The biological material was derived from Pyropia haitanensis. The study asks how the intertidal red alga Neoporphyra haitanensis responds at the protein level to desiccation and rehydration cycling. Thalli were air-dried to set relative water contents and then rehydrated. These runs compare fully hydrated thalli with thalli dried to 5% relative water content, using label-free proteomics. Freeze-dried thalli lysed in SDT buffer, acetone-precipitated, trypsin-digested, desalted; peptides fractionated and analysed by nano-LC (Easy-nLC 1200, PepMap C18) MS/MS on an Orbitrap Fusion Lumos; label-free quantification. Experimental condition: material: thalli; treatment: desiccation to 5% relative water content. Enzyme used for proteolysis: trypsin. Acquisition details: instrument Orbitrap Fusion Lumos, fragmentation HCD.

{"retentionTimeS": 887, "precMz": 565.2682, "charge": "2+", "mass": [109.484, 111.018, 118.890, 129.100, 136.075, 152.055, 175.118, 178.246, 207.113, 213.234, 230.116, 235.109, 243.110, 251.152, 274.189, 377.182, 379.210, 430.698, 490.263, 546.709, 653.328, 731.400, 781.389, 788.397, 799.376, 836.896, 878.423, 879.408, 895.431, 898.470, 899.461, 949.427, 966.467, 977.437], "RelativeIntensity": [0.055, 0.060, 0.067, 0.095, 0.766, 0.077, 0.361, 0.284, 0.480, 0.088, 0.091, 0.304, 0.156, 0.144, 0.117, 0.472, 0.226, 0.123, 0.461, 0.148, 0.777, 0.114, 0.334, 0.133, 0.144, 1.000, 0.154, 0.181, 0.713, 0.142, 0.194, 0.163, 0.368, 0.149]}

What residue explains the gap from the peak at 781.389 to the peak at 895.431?
The two peaks differ by 114.042; this matches asparagine (N), residue mass 114.043.

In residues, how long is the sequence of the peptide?
Length: 9 residues.

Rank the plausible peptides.
YANQYISDR
P(correct): 99%

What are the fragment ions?
imm. Y 136.075
y1 175.118
a2 207.113
b2 235.109
int. NQ 243.110
y3 377.182
y4 490.263
y5 653.328
y6 781.389
y7 895.431
y8-NH3 949.427
y8 966.467

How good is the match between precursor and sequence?
The m/z calculates to 565.2673, so the error is +1.6 ppm.

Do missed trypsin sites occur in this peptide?
The peptide contains none.

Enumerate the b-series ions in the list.
b2.

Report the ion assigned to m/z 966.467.
That's y8 at m/z 966.467, in other words the last 8 residues (ANQYISDR), charge 1+.